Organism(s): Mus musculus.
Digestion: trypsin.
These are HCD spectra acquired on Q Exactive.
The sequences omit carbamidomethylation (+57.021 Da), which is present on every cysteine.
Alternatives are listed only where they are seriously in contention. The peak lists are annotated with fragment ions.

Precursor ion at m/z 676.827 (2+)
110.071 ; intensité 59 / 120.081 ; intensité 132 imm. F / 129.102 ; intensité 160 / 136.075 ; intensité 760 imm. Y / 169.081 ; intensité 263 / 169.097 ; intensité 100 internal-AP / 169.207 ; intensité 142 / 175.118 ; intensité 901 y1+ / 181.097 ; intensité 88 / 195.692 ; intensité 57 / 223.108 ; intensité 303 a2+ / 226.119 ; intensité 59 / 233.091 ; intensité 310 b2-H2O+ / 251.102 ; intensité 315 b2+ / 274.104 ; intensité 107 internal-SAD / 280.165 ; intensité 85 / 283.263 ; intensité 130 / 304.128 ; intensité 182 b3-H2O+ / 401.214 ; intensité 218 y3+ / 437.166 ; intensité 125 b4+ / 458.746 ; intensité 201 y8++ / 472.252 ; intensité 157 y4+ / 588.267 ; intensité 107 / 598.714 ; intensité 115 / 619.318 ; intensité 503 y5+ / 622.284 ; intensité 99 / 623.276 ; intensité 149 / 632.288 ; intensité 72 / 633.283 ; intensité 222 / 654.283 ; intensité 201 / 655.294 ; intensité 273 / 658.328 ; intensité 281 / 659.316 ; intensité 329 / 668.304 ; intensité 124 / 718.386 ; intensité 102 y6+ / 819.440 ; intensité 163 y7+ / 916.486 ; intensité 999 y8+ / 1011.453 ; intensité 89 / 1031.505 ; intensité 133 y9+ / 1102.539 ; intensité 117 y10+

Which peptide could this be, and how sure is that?
YSADPTVFAPER
Confidence: 0.99

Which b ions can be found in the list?
b2 and b4.

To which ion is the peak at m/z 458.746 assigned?
Peak m/z 458.746 -> y8++: the last 8 residues (PTVFAPER), charge 2+.

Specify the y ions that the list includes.
y1, y3, y4, y5, y6, y7, y8, y9 and y10.